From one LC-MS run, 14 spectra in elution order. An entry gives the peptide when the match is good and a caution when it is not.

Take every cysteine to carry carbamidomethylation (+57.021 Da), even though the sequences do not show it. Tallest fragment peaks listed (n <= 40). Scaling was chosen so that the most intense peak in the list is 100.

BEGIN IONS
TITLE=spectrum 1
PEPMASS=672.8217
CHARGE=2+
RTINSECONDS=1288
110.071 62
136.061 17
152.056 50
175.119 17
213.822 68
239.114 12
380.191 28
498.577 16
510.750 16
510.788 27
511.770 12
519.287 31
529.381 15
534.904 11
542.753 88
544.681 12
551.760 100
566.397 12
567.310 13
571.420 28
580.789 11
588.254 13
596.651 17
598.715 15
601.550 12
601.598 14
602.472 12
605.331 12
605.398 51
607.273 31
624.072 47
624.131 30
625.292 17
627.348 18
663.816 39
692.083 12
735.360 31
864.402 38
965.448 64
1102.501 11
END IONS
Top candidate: IEHTETDAVSSR [very strong]
Modifications: none; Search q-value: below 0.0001
Peak identities: y1 at 175.119 | y5 at 519.287 | y7 at 735.360 | y8 at 864.402 | y9 at 965.448 | y10 at 1102.501 | y10(2+) at 551.760 | b3 at 380.191 | y10-H2O(2+) at 542.753 | y11-H2O(2+) at 607.273 | precursor-H2O(2+) at 663.816 | internal-HT at 239.114 | Imm-H at 110.071

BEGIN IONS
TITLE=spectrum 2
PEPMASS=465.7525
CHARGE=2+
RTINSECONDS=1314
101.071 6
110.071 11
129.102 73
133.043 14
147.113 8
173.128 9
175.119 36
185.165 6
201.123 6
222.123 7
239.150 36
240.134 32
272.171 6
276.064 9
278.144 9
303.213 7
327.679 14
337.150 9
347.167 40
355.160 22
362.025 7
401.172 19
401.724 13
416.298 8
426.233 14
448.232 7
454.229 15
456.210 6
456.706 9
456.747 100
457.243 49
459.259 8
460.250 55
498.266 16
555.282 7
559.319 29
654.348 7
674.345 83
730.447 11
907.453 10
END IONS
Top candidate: QKDVLGDR [very strong]
Modifications: none; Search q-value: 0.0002
Peak identities: y1 at 175.119 | y3 at 347.167 | y4 at 460.250 | y5 at 559.319 | y6 at 674.345 | y7(2+) at 401.724 | b2-H2O at 239.150 | b2-NH3 at 240.134 | b3-NH3 at 355.160 | b4-NH3 at 454.229 | a1 at 101.071 | precursor-H2O(2+) at 456.747 | precursor-NH3(2+) at 457.243

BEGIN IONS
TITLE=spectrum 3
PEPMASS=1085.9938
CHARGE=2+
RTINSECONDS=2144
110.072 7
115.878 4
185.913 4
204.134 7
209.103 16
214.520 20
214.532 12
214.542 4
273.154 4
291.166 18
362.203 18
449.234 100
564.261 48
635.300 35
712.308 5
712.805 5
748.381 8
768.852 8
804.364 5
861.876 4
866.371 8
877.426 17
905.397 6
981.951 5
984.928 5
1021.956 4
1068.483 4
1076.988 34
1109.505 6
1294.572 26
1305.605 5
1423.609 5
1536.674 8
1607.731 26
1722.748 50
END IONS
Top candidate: HAEQERDELADEIANSASGK via the M+1 peak [strong]
Modifications: none
Peak identities: y2 at 204.134 | y3 at 291.166 | y4 at 362.203 | y5 at 449.234 | b2 at 209.103 | b7 at 866.371 | b11 at 1294.572 | b12 at 1423.609 | b12(2+) at 712.308 | b13 at 1536.674 | b13(2+) at 768.852 | b14 at 1607.731 | b14(2+) at 804.364 | y3-H2O at 273.154 | precursor-NH3(2+) at 1076.988 | Imm-H at 110.072 | b12(2+)+i at 712.805

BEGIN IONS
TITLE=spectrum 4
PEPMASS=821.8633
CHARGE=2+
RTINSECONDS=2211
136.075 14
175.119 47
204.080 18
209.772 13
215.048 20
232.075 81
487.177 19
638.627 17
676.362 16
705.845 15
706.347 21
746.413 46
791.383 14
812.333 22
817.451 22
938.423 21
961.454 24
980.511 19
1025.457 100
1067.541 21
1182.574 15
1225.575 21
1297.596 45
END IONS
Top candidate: GSGDTSISM[Oxidation]DTEASIR [strong]
Modifications: oxidation on M9; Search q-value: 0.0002
Peak identities: y1 at 175.119 | y6 at 676.362 | y7 at 791.383 | y8 at 938.423 | y9 at 1025.457 | y11 at 1225.575 | y9-CH4SO at 961.454 | b6-H2O at 487.177

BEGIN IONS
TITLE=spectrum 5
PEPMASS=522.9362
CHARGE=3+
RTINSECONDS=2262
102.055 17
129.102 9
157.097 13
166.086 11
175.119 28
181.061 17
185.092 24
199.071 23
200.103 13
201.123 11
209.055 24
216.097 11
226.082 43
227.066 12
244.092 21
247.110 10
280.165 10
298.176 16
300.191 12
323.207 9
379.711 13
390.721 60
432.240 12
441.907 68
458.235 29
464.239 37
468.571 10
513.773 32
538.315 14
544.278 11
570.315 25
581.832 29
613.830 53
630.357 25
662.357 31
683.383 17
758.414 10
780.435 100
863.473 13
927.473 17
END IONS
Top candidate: ENPSLVM[Oxidation]PPKPADR [very strong]
Modifications: oxidation on M7; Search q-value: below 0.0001
Peak identities: y1 at 175.119 | y4 at 458.235 | y6 at 683.383 | y7 at 780.435 | y7(2+) at 390.721 | y8 at 927.473 | y8(2+) at 464.239 | y9(2+) at 513.773 | y10(2+) at 570.315 | y11(2+) at 613.830 | y12(2+) at 662.357 | y12(3+) at 441.907 | b2 at 244.092 | y8-CH4SO at 863.473 | y8-CH4SO(2+) at 432.240 | y10-CH4SO(2+) at 538.315 | y11-CH4SO(2+) at 581.832 | y12-CH4SO(2+) at 630.357 | b2-H2O at 226.082 | b2-NH3 at 227.066 | a1 at 102.055 | a2 at 216.097 | internal-PS-CO at 157.097 | internal-PS at 185.092 | internal-SL at 201.123 | internal-VM[Oxidation] at 247.110 | internal-PSL-H2O at 280.165 | internal-PSL at 298.176 | internal-SLV at 300.191 | internal-PPK at 323.207 | internal-PSLVM[Oxidation] at 544.278

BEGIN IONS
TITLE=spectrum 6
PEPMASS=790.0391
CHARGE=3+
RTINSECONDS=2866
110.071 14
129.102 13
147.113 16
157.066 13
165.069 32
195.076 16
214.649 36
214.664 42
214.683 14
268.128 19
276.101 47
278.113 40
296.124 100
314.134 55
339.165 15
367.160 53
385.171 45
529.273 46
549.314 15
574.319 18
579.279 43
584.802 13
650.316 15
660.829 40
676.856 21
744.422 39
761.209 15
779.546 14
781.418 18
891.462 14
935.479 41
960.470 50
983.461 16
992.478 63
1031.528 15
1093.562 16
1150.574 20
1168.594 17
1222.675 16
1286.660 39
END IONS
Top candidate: [Gln->pyro-Glu]-QTTAPATM[Oxidation]STAASGTTM[Oxidation]GLVEQAK [strong]
Modifications: cyclisation to pyroglutamate on the N-terminus, oxidation on M8 and oxidation on M17; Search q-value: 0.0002
Peak identities: y1 at 147.113 | y5 at 574.319 | y7 at 744.422 | y8 at 891.462 | y10 at 1093.562 | y11 at 1150.574 | y20(2+) at 992.478 | b3 at 314.134 | b4 at 385.171 | y1-H2O at 129.102 | y20-CH4SO(2+) at 960.470 | y20-H2O(2+) at 983.461 | b2-H2O at 195.076 | b3-H2O at 296.124 | b4-H2O at 367.160

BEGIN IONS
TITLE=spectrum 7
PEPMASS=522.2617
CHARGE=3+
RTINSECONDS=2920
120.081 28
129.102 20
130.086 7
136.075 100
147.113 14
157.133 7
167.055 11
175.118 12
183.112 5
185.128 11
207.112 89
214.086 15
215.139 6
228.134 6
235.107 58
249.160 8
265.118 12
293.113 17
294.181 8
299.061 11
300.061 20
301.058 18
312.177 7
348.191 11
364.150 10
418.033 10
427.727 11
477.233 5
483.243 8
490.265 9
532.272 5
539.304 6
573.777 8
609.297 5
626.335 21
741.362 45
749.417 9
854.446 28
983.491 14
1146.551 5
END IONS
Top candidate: IGGEVGRGQDASYAGK [weak]
Peak identities: y1 at 147.113 | b3 at 228.134 | b9 at 854.446 | b9(2+) at 427.727 | y1-H2O at 129.102 | y1-NH3 at 130.086 | Imm-Y at 136.075

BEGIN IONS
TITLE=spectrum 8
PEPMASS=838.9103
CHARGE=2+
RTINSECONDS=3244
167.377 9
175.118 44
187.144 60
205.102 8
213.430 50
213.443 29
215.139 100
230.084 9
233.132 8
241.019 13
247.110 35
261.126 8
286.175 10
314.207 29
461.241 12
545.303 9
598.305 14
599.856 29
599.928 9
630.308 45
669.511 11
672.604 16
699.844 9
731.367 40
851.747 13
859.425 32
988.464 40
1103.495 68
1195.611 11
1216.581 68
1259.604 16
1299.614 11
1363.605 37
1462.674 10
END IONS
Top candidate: TLVM[Oxidation]LDEQGEQLER [very strong]
Modifications: oxidation on M4; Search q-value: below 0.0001
Peak identities: y1 at 175.118 | y4 at 545.303 | y6 at 731.367 | y7 at 859.425 | y8 at 988.464 | y9 at 1103.495 | y10 at 1216.581 | y11 at 1363.605 | y12 at 1462.674 | b2 at 215.139 | b3 at 314.207 | b4 at 461.241 | y11-CH4SO at 1299.614 | a2 at 187.144 | internal-M[Oxidation]L-CO at 233.132 | internal-VM[Oxidation] at 247.110 | internal-M[Oxidation]L at 261.126

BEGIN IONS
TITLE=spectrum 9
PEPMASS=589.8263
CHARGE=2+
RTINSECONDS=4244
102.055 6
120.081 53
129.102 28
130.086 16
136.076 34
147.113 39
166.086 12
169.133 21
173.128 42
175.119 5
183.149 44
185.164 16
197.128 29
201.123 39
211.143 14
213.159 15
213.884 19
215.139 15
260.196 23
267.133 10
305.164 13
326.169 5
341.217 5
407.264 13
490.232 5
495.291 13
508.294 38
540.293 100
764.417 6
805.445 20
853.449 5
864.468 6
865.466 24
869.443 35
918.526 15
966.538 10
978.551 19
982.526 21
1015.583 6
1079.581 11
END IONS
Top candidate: VPLDM[Oxidation]SLFLK [very strong]
Modifications: oxidation on M5; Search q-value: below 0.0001
Peak identities: y1 at 147.113 | y2 at 260.196 | y3 at 407.264 | y7 at 869.443 | y8 at 982.526 | y9 at 1079.581 | y9(2+) at 540.293 | b2 at 197.128 | y1-H2O at 129.102 | y1-NH3 at 130.086 | y7-CH4SO at 805.445 | y8-CH4SO at 918.526 | y9-CH4SO at 1015.583 | y9-CH4SO(2+) at 508.294 | a2 at 169.133 | internal-SL-CO at 173.128 | internal-PL-CO at 183.149 | internal-SL at 201.123 | internal-PL at 211.143 | internal-PLD at 326.169 | Imm-F at 120.081

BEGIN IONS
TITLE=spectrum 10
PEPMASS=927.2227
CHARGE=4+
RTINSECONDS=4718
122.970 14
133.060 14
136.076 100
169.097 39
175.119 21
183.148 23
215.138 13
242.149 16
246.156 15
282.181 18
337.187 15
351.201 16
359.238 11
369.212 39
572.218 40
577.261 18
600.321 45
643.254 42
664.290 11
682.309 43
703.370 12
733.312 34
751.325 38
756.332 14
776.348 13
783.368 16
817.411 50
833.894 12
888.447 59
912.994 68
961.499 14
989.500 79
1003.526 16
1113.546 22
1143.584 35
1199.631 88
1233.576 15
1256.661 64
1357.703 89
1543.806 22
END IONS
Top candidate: TTAGTYSSPPPASYSTLQAPALSVTGPITANSEQIAR [strong]
Modifications: none; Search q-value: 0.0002
Peak identities: y1 at 175.119 | y2 at 246.156 | y3 at 359.238 | y6 at 703.370 | y7 at 817.411 | y8 at 888.447 | y9 at 989.500 | y11 at 1199.631 | y11(2+) at 600.321 | y12 at 1256.661 | y13 at 1357.703 | y15 at 1543.806 | y18(2+) at 912.994 | b7 at 682.309 | y20-H2O(2+) at 1003.526 | b6-H2O at 577.261 | b7-H2O at 664.290 | b8-H2O at 751.325 | internal-PA at 169.097 | internal-TL at 215.138 | internal-LQ at 242.149 | internal-PAL at 282.181 | internal-PALS at 369.212 | Imm-Y at 136.076

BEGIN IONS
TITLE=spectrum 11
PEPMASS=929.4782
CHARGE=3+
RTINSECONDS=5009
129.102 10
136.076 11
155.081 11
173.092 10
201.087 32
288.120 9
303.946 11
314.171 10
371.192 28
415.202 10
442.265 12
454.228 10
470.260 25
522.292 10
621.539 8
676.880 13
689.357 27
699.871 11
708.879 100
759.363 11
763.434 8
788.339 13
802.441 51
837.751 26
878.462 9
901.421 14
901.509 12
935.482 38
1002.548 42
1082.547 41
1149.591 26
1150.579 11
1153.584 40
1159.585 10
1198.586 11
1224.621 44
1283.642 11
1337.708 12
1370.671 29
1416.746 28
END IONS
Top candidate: AEIGVIEGDKEAASPGLM[Oxidation]TVLQDTLGR [strong]
Modifications: oxidation on M18; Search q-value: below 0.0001
Peak identities: y6 at 689.357 | y7 at 802.441 | y8 at 901.509 | y9 at 1002.548 | y10 at 1149.591 | y13 at 1416.746 | y13(2+) at 708.879 | b2 at 201.087 | b3 at 314.171 | b4 at 371.192 | b5 at 470.260 | b13 at 1283.642 | b14 at 1370.671 | y13-CH4SO(2+) at 676.880 | y13-H2O(2+) at 699.871 | y22-NH3(2+) at 1150.579 | a2 at 173.092 | a5 at 442.265 | internal-PG at 155.081 | internal-PGLM[Oxidation] at 415.202

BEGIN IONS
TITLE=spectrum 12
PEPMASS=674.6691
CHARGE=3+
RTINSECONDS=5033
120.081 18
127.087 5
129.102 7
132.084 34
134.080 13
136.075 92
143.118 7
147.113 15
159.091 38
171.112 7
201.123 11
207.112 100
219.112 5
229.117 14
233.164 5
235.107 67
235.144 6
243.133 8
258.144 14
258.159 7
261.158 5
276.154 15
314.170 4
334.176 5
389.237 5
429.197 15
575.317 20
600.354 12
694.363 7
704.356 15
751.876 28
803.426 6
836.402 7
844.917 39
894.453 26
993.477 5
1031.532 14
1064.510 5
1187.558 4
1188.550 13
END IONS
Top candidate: AYVWDNNKDLVEWLEK [very strong]
Modifications: none; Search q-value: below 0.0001
Peak identities: y1 at 147.113 | y2 at 276.154 | y3 at 389.237 | y4 at 575.317 | y5 at 704.356 | y6 at 803.426 | y8 at 1031.532 | y11(2+) at 694.363 | y12(2+) at 751.876 | y13(2+) at 844.917 | y14(2+) at 894.453 | b2 at 235.107 | b3 at 334.176 | y1-H2O at 129.102 | y2-H2O at 258.144 | y13-NH3(2+) at 836.402 | a2 at 207.112 | internal-DL-CO at 201.123 | internal-DL at 229.117 | internal-LE at 243.133 | Imm-Y at 136.075 | Imm-W at 159.091

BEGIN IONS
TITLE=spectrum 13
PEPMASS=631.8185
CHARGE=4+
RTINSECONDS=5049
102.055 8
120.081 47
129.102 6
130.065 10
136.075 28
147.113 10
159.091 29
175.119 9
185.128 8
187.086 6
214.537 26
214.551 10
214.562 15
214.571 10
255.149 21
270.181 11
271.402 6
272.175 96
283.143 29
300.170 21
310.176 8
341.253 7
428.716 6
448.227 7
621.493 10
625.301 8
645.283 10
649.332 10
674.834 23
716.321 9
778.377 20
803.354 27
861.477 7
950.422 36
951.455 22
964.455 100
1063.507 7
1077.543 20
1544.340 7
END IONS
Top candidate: VGLVEWHPTTNNILFSAGYDYK [strong]
Modifications: none; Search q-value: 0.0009
Peak identities: y1 at 147.113 | y2 at 310.176 | y5 at 645.283 | y6 at 716.321 | y7 at 803.354 | y8 at 950.422 | y9 at 1063.507 | b3 at 270.181 | b12(2+) at 674.834 | a2 at 129.102 | Imm-E at 102.055 | Imm-F at 120.081 | Imm-Y at 136.075 | Imm-W at 159.091

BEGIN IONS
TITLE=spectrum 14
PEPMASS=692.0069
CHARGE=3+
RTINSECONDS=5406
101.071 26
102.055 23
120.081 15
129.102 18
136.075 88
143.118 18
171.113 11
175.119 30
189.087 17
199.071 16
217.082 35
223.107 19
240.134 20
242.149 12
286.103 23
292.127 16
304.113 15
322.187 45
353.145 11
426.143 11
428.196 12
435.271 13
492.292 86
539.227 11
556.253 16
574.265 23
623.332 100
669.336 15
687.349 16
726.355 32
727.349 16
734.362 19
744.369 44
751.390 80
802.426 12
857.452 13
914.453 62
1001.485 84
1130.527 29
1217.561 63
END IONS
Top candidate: QACTLLGISESYQMGIFR [very strong]
Modifications: only the fixed ones; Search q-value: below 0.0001
Peak identities: y1 at 175.119 | y2 at 322.187 | y3 at 435.271 | y4 at 492.292 | y5 at 623.332 | y6 at 751.390 | y7 at 914.453 | y8 at 1001.485 | y9 at 1130.527 | y10 at 1217.561 | b5 at 574.265 | b6 at 687.349 | b7 at 744.369 | b8 at 857.452 | y6-NH3 at 734.362 | b5-H2O at 556.253 | b6-H2O at 669.336 | b7-H2O at 726.355 | b7-NH3 at 727.349 | a1 at 101.071 | internal-LG-CO at 143.118 | internal-LG at 171.113 | internal-SE-CO at 189.087 | internal-SE-H2O at 199.071 | internal-SE at 217.082 | internal-SES-H2O at 286.103 | internal-YQ at 292.127 | internal-SES at 304.113 | Imm-E at 102.055 | Imm-F at 120.081 | Imm-Y at 136.075

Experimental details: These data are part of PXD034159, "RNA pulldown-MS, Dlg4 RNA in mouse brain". Species sampled: Mus musculus. Conditions of this sample: material: brain lysate; extract: RNA pulldown eluate (biotin elution). Enzyme: trypsin. The peptides were measured on Q Exactive HF.